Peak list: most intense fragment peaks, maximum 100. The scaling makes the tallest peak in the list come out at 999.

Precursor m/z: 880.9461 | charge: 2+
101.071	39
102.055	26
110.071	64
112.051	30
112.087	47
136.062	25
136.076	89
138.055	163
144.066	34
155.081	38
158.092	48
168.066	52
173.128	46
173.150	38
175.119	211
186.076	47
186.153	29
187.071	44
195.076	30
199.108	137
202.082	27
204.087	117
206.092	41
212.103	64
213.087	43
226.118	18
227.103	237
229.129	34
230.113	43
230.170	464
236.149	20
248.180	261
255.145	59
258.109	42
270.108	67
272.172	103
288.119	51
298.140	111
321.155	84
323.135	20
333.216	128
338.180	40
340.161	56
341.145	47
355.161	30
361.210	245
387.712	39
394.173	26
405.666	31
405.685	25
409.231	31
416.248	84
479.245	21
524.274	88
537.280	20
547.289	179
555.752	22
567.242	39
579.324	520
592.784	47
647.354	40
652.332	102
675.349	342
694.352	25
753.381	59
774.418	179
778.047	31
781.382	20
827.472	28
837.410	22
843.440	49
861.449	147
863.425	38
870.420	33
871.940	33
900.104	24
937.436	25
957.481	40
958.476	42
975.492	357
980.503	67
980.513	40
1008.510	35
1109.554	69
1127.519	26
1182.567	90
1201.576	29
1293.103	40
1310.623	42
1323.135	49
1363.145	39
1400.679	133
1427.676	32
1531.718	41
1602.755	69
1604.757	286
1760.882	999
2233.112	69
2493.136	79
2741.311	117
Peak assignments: y1 +R at 175.119 | y2 +Y at 338.180 | y5 +AGL at 579.324 | y6 +D at 694.352 | y7 +S at 781.382 | y9 +QV at 1008.510 | y10 +T at 1109.554 | y12 +YQ at 1400.679 | b1 +(tmt)-M at 361.210 | b2 +Y at 524.274 | b3 +Q at 652.332 | b4 +T at 753.381 | b6 +QV at 980.503 | b8 +SD at 1182.567 | b10 +AG at 1310.623 | y1-NH3 at 158.092 | y2-NH3 at 321.155 | b5-H2O at 863.425 | a1 at 333.216 | precursor-H2O^2 at 871.940 | precursor at 1760.882 | imm(Q) at 101.071 | imm(R-NH3) at 112.087 | imm(Y) at 136.076 | whole tag at 230.170
Rank 1: (tmt)-MYQTQVSDAGLYR, probability 0.99
Modifications: a TMT 6/10/11-plex tag on the N-terminus
Elemental formula: C74[13C]4H122N19[15N]O24S
Calculated mass: 1759.8766 Da
Precursor mass error: +0.6 ppm
Protein: Prostaglandin F2 receptor negative regulator (PTGFRN, Q9P2B2)
Protein positions: 642-654
Precursor neutral mass: 1759.878 Da

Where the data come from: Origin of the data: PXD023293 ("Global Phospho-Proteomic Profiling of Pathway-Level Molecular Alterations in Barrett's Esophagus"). Source organism: Homo sapiens. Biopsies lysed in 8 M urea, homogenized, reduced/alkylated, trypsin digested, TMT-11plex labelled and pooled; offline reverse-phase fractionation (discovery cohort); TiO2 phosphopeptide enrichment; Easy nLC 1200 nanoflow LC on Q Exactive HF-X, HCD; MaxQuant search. Sample details: material: esophageal biopsy; multiplexed: Barrett's esophagus, paired adjacent normal and non-Barrett's control biopsies. Digestion was done with trypsin. MS instrument: Q Exactive HF-X. Processing: isotope clusters collapsed and converted to charge 1; other peaks left as measured.